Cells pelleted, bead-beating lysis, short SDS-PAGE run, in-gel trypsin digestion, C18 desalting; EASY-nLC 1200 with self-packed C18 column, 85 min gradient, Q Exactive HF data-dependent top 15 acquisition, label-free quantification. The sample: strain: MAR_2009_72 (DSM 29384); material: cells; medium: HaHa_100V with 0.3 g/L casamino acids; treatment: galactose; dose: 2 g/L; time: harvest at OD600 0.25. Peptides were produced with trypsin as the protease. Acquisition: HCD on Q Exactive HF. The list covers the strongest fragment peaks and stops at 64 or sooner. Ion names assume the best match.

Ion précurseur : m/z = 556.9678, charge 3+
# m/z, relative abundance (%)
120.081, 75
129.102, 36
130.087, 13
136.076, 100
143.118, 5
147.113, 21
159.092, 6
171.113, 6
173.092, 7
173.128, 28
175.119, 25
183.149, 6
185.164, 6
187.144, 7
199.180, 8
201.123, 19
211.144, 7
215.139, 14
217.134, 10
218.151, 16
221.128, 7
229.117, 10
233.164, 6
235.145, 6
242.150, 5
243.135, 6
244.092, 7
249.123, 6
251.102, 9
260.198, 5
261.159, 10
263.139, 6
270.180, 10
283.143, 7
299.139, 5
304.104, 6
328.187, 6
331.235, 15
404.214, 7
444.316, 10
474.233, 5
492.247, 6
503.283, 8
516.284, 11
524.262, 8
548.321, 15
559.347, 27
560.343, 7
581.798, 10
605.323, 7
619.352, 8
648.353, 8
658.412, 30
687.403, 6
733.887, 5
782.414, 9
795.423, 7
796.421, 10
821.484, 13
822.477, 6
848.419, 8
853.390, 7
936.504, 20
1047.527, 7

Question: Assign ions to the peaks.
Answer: 147.113: y1, 218.151: y2, 331.235: y3, 444.316: y4, 559.347: y5, 658.412: y6, 821.484: y7, 936.504: y8, 171.113: b2, 270.180: b3, 605.323: b6, 848.419: b8, 129.102: y1-H2O, 130.087: y1-NH3, 201.123: y2-NH3, 1047.527: y9-NH3, 524.262: y9-NH3²⁺, 516.284: b5-H2O, 143.118: a2, 173.092: internal TA, 229.117: internal DI, 235.145: internal VY-CO, 244.092: internal QD, 263.139: internal VY, 328.187: internal VDI, 136.076: imm(Y)

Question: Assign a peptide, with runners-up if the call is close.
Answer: LGVYTAQDYVDILAK (prob. 99%)

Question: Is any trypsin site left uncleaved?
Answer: No missed cleavages.

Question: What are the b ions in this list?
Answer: b2, b3, b6 and b8.